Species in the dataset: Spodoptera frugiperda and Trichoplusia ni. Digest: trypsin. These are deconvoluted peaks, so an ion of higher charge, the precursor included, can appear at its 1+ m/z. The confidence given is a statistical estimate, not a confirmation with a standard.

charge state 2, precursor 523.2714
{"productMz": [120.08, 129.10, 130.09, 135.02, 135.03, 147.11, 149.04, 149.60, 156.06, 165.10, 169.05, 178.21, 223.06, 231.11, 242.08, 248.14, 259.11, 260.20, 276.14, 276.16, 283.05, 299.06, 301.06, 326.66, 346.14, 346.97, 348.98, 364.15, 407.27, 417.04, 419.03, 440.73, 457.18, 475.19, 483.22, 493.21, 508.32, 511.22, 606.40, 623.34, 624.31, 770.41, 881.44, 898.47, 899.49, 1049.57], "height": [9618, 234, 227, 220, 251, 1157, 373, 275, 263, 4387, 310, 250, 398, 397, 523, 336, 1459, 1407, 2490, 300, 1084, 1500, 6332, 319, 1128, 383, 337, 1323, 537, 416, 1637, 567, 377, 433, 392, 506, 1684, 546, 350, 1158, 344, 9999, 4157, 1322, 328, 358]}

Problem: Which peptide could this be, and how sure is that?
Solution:
  FQFDTFIK	99%

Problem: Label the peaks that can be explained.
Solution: F immonium = 120.08, y1-H2O = 129.10, y1-NH3 = 130.09, y1 = 147.11, a2 = 248.14, b2-NH3 = 259.11, y2 = 260.20, b2 = 276.14, int. FDT-H2O = 346.14, int. FDT = 364.15, y3 = 407.27, y7-H2O²⁺ = 440.73, y4 = 508.32, int. FDTF = 511.22, y5 = 623.34, y6 = 770.41, y7-NH3 = 881.44, y7 = 898.47